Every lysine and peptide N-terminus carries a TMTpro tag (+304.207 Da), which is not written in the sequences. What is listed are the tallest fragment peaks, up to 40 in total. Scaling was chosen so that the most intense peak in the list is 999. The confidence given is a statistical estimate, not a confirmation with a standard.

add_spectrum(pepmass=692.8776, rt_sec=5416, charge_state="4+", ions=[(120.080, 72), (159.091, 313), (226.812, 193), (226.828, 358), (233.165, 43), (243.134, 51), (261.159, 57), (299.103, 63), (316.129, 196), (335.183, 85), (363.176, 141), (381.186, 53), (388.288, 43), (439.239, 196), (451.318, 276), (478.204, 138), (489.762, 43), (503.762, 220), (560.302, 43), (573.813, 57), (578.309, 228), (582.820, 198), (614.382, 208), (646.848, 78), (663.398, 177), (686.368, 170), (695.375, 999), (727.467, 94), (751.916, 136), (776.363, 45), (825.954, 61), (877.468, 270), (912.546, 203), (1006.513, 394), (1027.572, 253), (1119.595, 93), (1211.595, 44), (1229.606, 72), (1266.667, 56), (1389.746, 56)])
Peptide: ESGIWELFIPGAHN(+0.98)GQLYK
Match confidence: 0.98
Competing matches: n/a
Molecular formula: C117[13C]14H196N26[15N]4O35 | Precursor error: -0.6 ppm | Intensity explained: 71%
Ion assignments: F immonium 120.08; W immonium 159.09; int. LF-28 233.17; int. EL 243.13; int. LF 261.16; int. WE 316.13; int. PGAH 363.18; y1 451.32; int. PGAHN(+0.98) 478.20; b3-18 560.30; b3 578.31; y7^2+ 582.82; y2 614.38; y9^2+ 646.85; y10^2+ 695.38; y3 727.47; y11^2+ 751.92; b5 877.47; y5 912.55; b6 1006.51; y6 1027.57; b7 1119.60; b8 1266.67; y10 1389.75

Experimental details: The proteins were cleaved with trypsin. Mass spectrometer: Orbitrap Fusion Lumos.